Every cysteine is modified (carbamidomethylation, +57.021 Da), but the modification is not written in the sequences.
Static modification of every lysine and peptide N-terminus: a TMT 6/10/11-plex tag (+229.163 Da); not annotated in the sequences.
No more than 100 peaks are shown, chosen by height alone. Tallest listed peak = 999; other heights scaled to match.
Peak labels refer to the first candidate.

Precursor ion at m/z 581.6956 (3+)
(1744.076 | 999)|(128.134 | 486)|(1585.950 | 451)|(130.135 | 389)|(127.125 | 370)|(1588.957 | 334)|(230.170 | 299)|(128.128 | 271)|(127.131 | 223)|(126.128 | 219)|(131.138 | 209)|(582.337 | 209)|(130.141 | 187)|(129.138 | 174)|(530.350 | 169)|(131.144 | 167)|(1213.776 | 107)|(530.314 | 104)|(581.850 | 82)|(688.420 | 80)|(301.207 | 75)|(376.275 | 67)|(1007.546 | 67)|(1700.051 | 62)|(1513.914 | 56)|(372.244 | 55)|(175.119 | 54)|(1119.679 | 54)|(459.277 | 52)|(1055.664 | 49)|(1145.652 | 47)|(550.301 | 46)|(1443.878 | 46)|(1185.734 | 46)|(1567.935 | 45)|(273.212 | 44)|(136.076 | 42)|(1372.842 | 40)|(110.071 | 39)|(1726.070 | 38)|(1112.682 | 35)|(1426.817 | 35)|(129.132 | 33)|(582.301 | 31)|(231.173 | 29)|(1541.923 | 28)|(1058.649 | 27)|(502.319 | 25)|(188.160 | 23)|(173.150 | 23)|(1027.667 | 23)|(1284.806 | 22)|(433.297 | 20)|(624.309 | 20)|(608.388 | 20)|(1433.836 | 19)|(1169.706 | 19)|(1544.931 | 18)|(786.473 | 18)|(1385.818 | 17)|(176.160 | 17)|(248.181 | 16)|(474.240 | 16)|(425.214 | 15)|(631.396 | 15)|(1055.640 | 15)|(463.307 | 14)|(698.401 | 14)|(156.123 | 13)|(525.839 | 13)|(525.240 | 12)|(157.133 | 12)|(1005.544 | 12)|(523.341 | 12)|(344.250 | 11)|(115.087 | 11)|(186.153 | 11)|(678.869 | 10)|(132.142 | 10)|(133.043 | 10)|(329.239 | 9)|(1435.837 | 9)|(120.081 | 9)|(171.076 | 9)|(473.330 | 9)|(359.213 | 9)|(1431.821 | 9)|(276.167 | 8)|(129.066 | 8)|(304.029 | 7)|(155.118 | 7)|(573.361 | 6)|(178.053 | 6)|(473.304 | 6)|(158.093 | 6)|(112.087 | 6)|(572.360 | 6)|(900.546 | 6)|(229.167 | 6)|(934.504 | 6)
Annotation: reporter (128.134) | reporter (130.135) | reporter (127.125) | tag ion (230.170) | reporter (128.128) | reporter (127.131) | reporter (126.128) | reporter (131.138) | reporter (130.141) | reporter (129.138) | y3 (530.350) | reporter (131.144) | y8 (1213.776) | b4 (530.314) | y5 (688.420) | b1 (301.207) | y1 (376.275) | b2 (372.244) | b3 (459.277) | b7 (1055.664) | a1 (273.212) | b8 (1112.682) | reporter (129.132) | tag ion iso1 (231.173) | a4 (502.319) | y6-H2O (1027.667) | y9 (1284.806) | y2 (433.297) | y4 (631.396) | b6 (698.401) | y6++ (523.341) | a2 (344.250) | reporter iso1 (132.142)
Peptide: AASAPAKGTPGK [99%]
Modified residues: only the fixed ones
Error: -0.5 ppm
Intensity explained: 54%
Backbone bonds with an ion: 10 of 11
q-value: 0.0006
Species: Homo sapiens
Observed mass: 1742.065 Da
Order taken from the database: P5-A6

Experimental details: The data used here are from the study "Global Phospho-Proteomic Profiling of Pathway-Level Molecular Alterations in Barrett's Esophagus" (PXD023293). The material is from Homo sapiens. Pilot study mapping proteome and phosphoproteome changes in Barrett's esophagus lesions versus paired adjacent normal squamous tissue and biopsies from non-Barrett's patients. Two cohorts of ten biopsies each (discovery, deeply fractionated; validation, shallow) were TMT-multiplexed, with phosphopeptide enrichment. Conditions of this sample: material: esophageal biopsy; multiplexed: Barrett's esophagus, paired adjacent normal and non-Barrett's control biopsies. The proteins had been digested by trypsin. Measurements were performed with Q Exactive HF-X as the instrument. Fragment m/z values are singly charged equivalents where a charge could be assigned, and as recorded otherwise.